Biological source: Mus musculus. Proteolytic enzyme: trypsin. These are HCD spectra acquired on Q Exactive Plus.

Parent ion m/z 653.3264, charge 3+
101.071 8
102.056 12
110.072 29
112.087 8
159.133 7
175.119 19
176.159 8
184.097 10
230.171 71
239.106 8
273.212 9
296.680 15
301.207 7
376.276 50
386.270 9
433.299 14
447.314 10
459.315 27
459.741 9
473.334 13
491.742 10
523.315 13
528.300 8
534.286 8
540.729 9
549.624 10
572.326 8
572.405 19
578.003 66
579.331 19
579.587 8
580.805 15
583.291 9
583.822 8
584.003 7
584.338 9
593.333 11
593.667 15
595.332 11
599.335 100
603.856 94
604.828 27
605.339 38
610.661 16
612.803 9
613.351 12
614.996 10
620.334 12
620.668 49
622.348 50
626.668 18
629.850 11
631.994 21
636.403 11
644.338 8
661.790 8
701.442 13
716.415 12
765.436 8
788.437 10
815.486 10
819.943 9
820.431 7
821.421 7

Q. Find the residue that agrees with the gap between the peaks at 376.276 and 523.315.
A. The two peaks differ by 147.039; this matches methionine (M) with oxidation, residue mass 147.035.

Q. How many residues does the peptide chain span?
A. Length: 11 residues.

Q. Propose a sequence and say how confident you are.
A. [+229.1629]-RHS[+79.9663]M[+15.9949]ENLELM[+15.9949]K[+229.1629] (0.99)

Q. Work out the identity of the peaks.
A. imm E 102.056; imm H 110.072; imm R-NH3 112.087; tag ion 230.171; b3-H3PO4(2+) 296.680; y1 376.276; b1 386.270; y2-CH4SO 459.315; b6-H3PO4(2+) 491.742; y2 523.315; b6(2+) 540.729; b8-H3PO4(2+) 612.803; p-H3PO4(3+) 620.668; p-CH4SO(3+) 631.994; y3 636.403; b8(2+) 661.790; y4-CH4SO 701.442; y4 765.436

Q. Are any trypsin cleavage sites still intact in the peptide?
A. The missed-cleavage count is 1, with no cut after R1.